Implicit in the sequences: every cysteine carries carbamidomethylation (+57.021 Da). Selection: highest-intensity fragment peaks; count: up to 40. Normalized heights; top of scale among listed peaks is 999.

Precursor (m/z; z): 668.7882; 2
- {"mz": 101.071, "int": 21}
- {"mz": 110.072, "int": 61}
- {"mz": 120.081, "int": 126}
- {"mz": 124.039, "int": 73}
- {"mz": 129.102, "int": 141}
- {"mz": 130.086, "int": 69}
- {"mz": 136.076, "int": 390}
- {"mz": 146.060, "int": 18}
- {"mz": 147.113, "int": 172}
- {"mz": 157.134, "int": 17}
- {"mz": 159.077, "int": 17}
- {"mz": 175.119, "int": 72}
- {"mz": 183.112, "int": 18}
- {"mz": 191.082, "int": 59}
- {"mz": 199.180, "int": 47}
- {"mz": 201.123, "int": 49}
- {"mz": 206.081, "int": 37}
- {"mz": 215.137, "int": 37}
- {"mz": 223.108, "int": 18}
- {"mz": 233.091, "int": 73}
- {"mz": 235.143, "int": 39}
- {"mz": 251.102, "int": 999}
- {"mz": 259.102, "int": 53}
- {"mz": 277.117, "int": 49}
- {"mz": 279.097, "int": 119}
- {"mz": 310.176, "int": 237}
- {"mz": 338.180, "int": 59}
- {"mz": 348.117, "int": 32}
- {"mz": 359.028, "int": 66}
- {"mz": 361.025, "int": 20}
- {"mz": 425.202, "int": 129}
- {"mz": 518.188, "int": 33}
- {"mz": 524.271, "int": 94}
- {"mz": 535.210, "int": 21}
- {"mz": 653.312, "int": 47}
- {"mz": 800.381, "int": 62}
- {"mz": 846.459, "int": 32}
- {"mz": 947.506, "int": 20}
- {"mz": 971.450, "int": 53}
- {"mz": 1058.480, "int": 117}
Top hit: DYSGNFEVDYK
Confidence: 99%
Chemical formula: C60H81N13O22
Calculated monoisotopic mass: 1335.5619 Da
Mass error: -0.0 ppm
Explained intensity: 76%
Cleavages seen: 8 of 10
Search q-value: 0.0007
Neutral mass: 1335.562 Da
Order not fixed by the main ion series: D1-Y2, G4-N5
Ions assigned:
| m/z | ion |
|---|---|
| 120.081 | Imm-F |
| 129.102 | y1-H2O |
| 130.086 | y1-NH3 |
| 136.076 | Imm-Y |
| 147.113 | y1 |
| 251.102 | a2 |
| 259.102 | int(SGN) |
| 277.117 | int(FE) |
| 279.097 | b2 |
| 310.176 | y2 |
| 348.117 | b3-H2O |
| 425.202 | y3 |
| 524.271 | y4 |
| 653.312 | y5 |
| 800.381 | y6 |
| 971.450 | y8 |
| 1058.480 | y9 |

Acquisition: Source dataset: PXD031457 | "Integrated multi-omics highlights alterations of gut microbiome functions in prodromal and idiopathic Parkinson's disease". Sample conditions: organism: human gut metagenome; material: feces. Cleaved with trypsin. The mass spectrometer used for acquisition was Q Exactive HF.